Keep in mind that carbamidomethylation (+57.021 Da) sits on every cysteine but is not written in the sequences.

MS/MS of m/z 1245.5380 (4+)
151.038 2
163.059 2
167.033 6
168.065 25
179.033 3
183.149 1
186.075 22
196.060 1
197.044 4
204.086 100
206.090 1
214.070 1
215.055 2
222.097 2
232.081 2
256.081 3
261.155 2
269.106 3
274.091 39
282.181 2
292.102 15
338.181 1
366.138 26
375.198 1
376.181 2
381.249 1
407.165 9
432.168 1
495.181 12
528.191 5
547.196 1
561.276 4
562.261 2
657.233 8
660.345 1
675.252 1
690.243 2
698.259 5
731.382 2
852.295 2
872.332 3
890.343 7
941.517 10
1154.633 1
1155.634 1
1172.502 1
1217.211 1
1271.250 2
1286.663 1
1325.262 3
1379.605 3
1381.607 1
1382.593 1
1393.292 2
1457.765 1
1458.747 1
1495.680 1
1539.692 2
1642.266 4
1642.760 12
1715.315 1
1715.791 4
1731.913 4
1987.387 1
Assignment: unidentified

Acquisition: The proteins were cleaved with trypsin. Fragmentation method: HCD.